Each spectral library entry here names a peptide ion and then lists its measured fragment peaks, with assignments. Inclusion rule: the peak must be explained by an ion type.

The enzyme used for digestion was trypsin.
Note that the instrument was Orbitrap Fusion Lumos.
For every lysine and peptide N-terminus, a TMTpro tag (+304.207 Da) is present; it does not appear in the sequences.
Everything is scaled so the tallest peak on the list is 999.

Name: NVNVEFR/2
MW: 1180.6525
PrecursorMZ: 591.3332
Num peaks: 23
175.118 253 y1
305.160 138 y2-NH3
305.214 34 intact tag
322.186 999 y2
343.160 25 int. NVE
419.256 232 b1
434.202 49 y3-NH3
451.227 67 y3
490.330 57 a2
518.325 194 b2
533.269 24 y4-NH3
550.297 67 y4
582.819 74 p-NH3^2
604.372 39 a3
632.367 505 b3
647.311 77 y5-NH3
664.340 99 y5
703.442 111 a4
731.435 243 b4
763.408 106 y6
832.484 56 a5
843.452 31 b5-NH3
860.482 403 b5
Match probability: 99%

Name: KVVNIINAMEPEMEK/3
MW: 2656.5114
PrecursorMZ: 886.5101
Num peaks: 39
227.102 151 int. EP
261.089 42 int. ME
305.214 62 intact tag
358.143 53 int. MEP
369.260 54 b1^2
418.796 112 b2^2
451.319 445 y1
468.329 155 b3^2
469.252 143 y5^2
487.185 50 int. MEPE
525.351 870 b4^2
562.352 53 y2-H2O
580.360 279 y2
581.892 889 b5^2
638.434 645 b6^2
695.455 845 b7^2
711.401 377 y3
730.974 863 b8^2
737.516 85 b1
787.984 67 b9-NH3^2
796.497 118 b9^2
796.994 136 b9^2 isotope
836.590 54 b2
840.443 120 y4
852.507 85 b10-NH3^2
861.015 218 b10^2
935.651 67 b3
937.496 999 y5
1048.528 98 y6-H2O
1049.695 129 b4
1066.535 186 y6
1162.775 113 b5
1197.573 68 y7
1198.583 69 y7 isotope
1268.612 70 y8
1382.662 90 y9
1389.909 65 b7
1721.022 56 b10
1722.027 71 b10 isotope
Match probability: 99%

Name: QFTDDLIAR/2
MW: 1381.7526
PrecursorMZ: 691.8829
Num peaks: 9
229.129 176 y2-NH3
305.213 194 intact tag
433.272 245 b1
472.324 999 y4
587.348 818 y5
911.443 748 b5
950.494 184 y8
1024.523 385 b6
1208.647 216 b8
Match probability: 99%